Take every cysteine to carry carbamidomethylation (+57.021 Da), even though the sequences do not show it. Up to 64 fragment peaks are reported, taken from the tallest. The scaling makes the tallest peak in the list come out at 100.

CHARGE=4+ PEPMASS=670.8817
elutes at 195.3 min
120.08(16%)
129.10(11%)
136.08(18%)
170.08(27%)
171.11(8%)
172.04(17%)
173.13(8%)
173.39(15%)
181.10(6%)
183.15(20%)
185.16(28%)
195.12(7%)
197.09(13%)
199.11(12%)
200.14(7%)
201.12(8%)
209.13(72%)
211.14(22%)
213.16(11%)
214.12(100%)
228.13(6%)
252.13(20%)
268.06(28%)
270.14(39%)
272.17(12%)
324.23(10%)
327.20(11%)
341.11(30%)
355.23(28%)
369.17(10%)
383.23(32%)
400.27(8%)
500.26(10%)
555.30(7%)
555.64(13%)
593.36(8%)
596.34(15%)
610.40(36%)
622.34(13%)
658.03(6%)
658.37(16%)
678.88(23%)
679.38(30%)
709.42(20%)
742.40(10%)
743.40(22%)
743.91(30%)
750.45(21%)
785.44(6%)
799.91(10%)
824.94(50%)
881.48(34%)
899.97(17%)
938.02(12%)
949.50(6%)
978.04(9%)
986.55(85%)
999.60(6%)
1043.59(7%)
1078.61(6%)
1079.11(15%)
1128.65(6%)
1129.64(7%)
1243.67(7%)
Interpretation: VNIPTAIPLLYELDENFKPIKPR, near certain, 99%
Modifications: none
Calculated monoisotopic mass: 2679.5000 Da
Share of listed intensity explained: 65%
Bonds covered: 16 of 22
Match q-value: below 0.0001
Precursor neutral mass: 2679.498 Da
Annotation: 272.17 (y2), 400.27 (y3), 610.40 (y5), 999.60 (y8), 1128.65 (y9), 1243.67 (y10), 622.34 (y10^2+), 678.88 (y11^2+), 743.40 (y12^2+), 824.94 (y13^2+), 881.48 (y14^2+), 938.02 (y15^2+), 986.55 (y16^2+), 658.03 (y16^3+), 1078.61 (y18^2+), 785.44 (y20^3+), 214.12 (b2), 327.20 (b3), 596.34 (b6), 709.42 (b7), 978.04 (y16-NH3^2+), 197.09 (b2-NH3), 171.11 (PT-CO internal), 181.10 (PT-H2O internal), 183.15 (IP-CO internal), 199.11 (PT internal), 200.14 (NI-CO internal), 211.14 (IP internal), 228.13 (NI internal), 252.13 (PTA-H2O internal), 270.14 (PTA internal), 324.23 (IPL internal), 383.23 (IPTA internal), 593.36 (PTAIPL internal), 120.08 (F immonium), 136.08 (Y immonium), 679.38 (y11^2+ iso1), 743.91 (y12^2+ iso1), 1079.11 (y18^2+ iso1)

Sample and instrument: Conditions of this sample: organism: human gut microbiota; material: fecal microbes (stool). Enzyme used for proteolysis: trypsin. Instrument: Orbitrap Fusion; fragmentation: HCD.